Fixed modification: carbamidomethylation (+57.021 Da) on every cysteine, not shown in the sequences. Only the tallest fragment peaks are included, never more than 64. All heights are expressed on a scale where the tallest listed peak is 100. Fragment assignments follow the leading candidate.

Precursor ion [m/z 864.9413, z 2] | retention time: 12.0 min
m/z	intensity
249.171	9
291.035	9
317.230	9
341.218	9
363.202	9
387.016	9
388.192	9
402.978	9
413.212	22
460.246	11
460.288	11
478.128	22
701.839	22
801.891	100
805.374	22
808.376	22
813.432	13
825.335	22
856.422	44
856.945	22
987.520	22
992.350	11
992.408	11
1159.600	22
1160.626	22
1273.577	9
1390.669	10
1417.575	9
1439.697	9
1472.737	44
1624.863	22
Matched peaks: y3 +STR 363.202, y4 +P 460.246, y11 1159.600, precursor-NH3 2+ 856.422
Sequence: EKPTNPLSSSEVPSTR (confidence 60%)
Precursor neutral mass: 1727.868 Da

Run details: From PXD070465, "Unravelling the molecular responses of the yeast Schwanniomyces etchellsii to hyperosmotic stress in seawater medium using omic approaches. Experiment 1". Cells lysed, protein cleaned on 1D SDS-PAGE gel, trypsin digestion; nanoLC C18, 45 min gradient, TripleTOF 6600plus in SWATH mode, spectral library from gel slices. Experimental condition: organism: Schwanniomyces etchellsii; strain: CECT 11406; material: yeast cells. Proteolytic enzyme: trypsin. Acquired on TripleTOF 6600+.